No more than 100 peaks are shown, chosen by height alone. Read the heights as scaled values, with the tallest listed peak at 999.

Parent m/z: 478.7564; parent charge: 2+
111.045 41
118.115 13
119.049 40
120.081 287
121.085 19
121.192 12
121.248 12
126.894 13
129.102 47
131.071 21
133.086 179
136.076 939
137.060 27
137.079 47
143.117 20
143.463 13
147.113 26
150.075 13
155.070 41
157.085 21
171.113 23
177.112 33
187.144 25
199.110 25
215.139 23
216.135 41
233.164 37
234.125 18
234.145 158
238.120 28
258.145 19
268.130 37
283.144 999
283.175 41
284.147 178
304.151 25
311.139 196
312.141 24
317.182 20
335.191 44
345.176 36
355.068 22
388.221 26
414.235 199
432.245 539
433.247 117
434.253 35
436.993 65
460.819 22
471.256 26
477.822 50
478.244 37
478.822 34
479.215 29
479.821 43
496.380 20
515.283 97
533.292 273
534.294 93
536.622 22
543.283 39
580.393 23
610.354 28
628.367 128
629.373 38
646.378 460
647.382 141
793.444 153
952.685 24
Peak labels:
  120.08 imm F
  121.09 imm F isotope
  129.10 y1-H2O
  136.08 imm Y
  137.08 imm Y isotope
  147.11 y1
  171.11 internal TP-CO
  187.14 internal IT-CO
  199.11 internal TP
  215.14 internal IT
  216.14 y2-H2O
  234.15 y2
  258.15 y5-H2O 2+
  283.14 a2
  284.15 a2 isotope
  311.14 b2
  312.14 b2 isotope
  317.18 y3-H2O
  335.19 y3
  388.22 y7-H2O 2+
  414.24 y4-H2O
  432.25 y4
  433.25 y4 isotope
  434.25 y4 2nd isotope
  515.28 y5-H2O
  533.29 y5
  534.29 y5 isotope
  628.37 y6-H2O
  629.37 y6-H2O isotope
  646.38 y6
  647.38 y6 isotope
  793.44 y7
Peptide matches:
* YFITPTSK (99%)
Modifications: none | Chemical formula: C46H69N9O13 | Mass error: -3.4 ppm | Matched intensity: 82% | Cleavages seen: 7 of 7 | Protein: Syntaxin-binding protein 3 (STXBP3, O00186) | Location: 79-86 | Species: Homo sapiens | Order not shown by the fragments: none

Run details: Sample source (organism): Homo sapiens. Peptide fragmentation: HCD.